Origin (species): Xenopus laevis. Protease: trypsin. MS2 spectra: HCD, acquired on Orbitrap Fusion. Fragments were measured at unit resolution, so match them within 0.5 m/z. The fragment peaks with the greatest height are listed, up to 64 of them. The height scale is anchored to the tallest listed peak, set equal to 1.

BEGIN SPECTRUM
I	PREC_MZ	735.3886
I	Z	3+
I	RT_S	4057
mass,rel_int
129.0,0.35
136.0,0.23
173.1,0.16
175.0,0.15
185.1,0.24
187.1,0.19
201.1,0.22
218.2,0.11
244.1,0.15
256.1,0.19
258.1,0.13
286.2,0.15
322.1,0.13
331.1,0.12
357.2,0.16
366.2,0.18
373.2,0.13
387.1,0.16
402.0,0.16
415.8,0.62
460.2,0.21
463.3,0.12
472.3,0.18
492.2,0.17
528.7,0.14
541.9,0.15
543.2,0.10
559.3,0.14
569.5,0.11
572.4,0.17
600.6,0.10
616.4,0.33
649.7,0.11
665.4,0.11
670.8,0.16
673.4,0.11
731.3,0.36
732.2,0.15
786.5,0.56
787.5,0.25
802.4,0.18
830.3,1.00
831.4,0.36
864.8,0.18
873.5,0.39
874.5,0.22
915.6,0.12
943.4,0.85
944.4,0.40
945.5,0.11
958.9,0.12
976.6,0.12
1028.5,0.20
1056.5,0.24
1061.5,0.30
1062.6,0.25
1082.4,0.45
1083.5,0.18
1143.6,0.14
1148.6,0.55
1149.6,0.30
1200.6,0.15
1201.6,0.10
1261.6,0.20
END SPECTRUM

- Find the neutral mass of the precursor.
  2203.144 Da, found by subtracting 1.00728 from the m/z and multiplying the difference by 3.

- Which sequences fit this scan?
  1. RMQNSNVLISGMSGLGVEIAK (99%)

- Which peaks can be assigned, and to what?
  129.0 is a1 or y1-H2O, 218.2 is y2, 331.1 is y3, 366.2 is b6²⁺, 415.8 is b7²⁺, 460.2 is y4, 472.3 is b8²⁺, 528.7 is b9²⁺, 559.3 is y5, 572.4 is b10²⁺, 616.4 is y6, 731.3 is b6, 732.2 is b6 iso1, 786.5 is y8, 787.5 is y8 iso1, 802.4 is a7, 830.3 is b7, 831.4 is b7 iso1, 873.5 is y9, 874.5 is y9 iso1, 943.4 is b8, 944.4 is b8 iso1, 958.9 is y19²⁺, 1028.5 is a9, 1056.5 is b9, 1061.5 is y11, 1062.6 is y11 iso1, 1143.6 is b10, 1148.6 is y12, 1149.6 is y12 iso1, 1200.6 is b11, 1201.6 is b11 iso1, 1261.6 is y13

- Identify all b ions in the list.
  b6, b7, b8, b9, b10 and b11.

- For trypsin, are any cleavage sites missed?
  Missed cleavage count: 1; located after R1.